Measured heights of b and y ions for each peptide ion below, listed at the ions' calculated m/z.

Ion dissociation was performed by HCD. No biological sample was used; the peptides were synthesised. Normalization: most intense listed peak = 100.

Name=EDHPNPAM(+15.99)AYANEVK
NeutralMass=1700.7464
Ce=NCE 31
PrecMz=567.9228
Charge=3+
# Product m/z,RelativeIntensity,label
147.1128,11.0,y1
246.1812,14.0,y2
297.1194,9.0,b5++
345.6457,18.0,b6++
362.1872,2.0,y6++
375.2238,2.0,y3
381.1643,20.0,b7++
382.1357,11.0,b3
454.6820,15.0,b8++
479.1885,2.0,b4
489.2667,15.0,y4
490.2005,4.0,b9++
555.2684,2.0,y10++
560.3038,37.0,y5
593.2314,100.0,b5
690.2842,2.0,b6
723.3672,38.0,y6
761.3213,34.0,b7
794.4043,50.0,y7
908.3567,9.0,b8
941.4397,37.0,y8
979.3938,10.0,b9
1012.4768,2.0,y9

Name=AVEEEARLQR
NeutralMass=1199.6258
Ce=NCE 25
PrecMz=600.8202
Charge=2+
# Product m/z,RelativeIntensity,label
171.1128,43.0,b2
175.1190,88.0,y1
300.1554,9.0,b3
303.1775,10.0,y2
322.2036,73.0,y5++
386.7249,55.0,y6++
416.2616,25.0,y3
429.1980,13.0,b4
451.2462,100.0,y7++
515.7675,17.0,y8++
558.2406,20.0,b5
565.3016,13.0,y9++
643.3998,22.0,y5
772.4424,6.0,y6
785.3788,17.0,b7
898.4629,13.0,b8
1026.5215,69.0,b9

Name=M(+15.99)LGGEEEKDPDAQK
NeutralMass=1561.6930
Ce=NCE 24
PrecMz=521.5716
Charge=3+
# Product m/z,RelativeIntensity,label
147.1128,3.6,y1
261.1267,14.3,b2
279.6477,3.6,y5++
346.2085,7.1,y3
401.2087,3.6,y7++
465.7300,8.9,y8++
503.2133,8.9,b9++
504.2122,1.8,b5
530.2513,5.4,y9++
558.2882,21.4,y5
609.2532,3.6,b11++
623.2833,7.1,y11++
651.7941,100.0,y12++
673.3151,5.4,y6
708.3361,14.3,y13++

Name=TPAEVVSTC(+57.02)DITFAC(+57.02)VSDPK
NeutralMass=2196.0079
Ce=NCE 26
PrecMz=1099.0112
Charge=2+
# Product m/z,RelativeIntensity,label
199.1077,8.0,b2
244.1656,100.0,y2
270.1448,16.0,b3
359.1925,6.0,y3
399.1874,50.0,b4
446.2245,17.0,y4
498.2558,72.0,b5
545.2930,10.0,y5
597.3243,62.0,b6
684.3563,17.0,b7
705.3236,18.0,y6
776.3607,21.0,y7
785.4039,3.0,b8
923.4291,18.0,y8
945.4346,3.0,b9
1024.4768,27.0,y9
1048.4874,3.0,y19++
1060.4615,9.0,b10
1137.5609,11.0,y10
1173.5457,11.0,b11
1252.5878,13.0,y11
1274.5933,3.0,b12
1412.6184,23.0,y12
1492.6989,3.0,b14
1513.6661,19.0,y13
1600.6981,53.0,y14
1699.7666,21.0,y15
1798.8350,3.0,y16
1953.8568,4.0,b18

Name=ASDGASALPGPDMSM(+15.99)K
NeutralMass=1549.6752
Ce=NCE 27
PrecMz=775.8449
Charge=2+
# Product m/z,RelativeIntensity,label
147.1128,2.0,y1
294.1482,4.0,y2
331.1248,5.0,b4
402.1619,6.0,b5
489.1940,5.0,b6
512.2207,2.0,y4
560.2311,9.0,b7
673.3151,10.0,b8
724.3004,2.0,y6
781.3219,2.0,y7
878.3746,100.0,y8
991.4587,12.0,y9
1062.4958,7.0,y10
1149.5278,15.0,y11